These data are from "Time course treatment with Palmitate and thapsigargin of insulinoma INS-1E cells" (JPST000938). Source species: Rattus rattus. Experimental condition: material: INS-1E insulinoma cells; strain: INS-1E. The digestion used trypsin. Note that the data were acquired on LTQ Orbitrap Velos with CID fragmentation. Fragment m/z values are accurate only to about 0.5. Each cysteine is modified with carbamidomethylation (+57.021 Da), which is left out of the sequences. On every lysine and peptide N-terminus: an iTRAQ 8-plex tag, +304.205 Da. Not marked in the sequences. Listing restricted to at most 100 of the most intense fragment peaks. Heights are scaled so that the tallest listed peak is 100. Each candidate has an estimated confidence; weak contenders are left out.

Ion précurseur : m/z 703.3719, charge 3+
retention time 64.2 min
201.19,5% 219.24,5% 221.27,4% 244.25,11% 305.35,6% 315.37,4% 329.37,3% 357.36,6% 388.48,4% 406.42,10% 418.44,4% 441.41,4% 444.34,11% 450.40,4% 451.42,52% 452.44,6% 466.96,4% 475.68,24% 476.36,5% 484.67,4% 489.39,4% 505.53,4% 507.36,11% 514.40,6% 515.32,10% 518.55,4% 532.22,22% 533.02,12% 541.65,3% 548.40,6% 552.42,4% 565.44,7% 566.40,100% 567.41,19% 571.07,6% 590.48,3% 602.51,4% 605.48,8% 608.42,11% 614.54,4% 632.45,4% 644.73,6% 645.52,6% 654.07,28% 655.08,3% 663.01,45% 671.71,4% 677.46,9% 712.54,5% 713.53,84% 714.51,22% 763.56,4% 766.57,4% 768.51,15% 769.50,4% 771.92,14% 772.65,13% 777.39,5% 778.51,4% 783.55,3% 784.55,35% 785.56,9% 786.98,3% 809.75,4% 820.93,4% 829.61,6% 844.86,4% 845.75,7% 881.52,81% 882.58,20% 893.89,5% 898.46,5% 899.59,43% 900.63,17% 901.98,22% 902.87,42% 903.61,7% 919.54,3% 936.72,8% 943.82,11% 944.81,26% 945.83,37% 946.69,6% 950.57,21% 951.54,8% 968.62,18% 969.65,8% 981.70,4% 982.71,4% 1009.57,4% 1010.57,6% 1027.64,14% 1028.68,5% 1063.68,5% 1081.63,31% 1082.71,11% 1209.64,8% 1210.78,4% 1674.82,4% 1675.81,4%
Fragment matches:
mz,ion
357.36,y(3)++
406.42,b(1)
450.40,y(5)++
451.42,y(1)
452.44,y(1) M+1
489.39,b(2)-H2O
507.36,b(2)
514.40,y(6)++
548.40,y(2)-H2O
566.40,y(2)
567.41,y(2) M+1
571.07,y(7)++
590.48,b(3)-H2O
605.48,b(8)++ or y(8)-H2O++
608.42,b(3)
614.54,y(8)++
654.07,b(9)-H2O++
663.01,b(9)++
713.53,y(3)
714.51,y(3) M+1
766.57,y(4)-H2O
768.51,b(4)
769.50,b(4) M+1
771.92,b(11)++
784.55,y(4)
785.56,y(4) M+1
829.61,b(12)++
881.52,b(5)
899.59,y(5)
900.63,y(5) M+1
950.57,b(6)-H2O
951.54,b(6)-H2O M+1
968.62,b(6)
969.65,b(6) M+1
1009.57,y(6)-H2O
1010.57,y(6)-NH3
1027.64,y(6)
1028.68,y(6) M+1
1063.68,b(7)-H2O
1081.63,b(7)
1082.71,b(7) M+1
Rank 1: TTTCISLQDAFDK
ID confidence: near certain
Also possible: none
Modifications: only the fixed ones | Calculated monoisotopic mass: 2107.1081 Da | Error: -6.7 ppm | Protein match: WD repeat-containing protein 7 (Wdr7, Q9ERH3) | Stretches of unproven order: none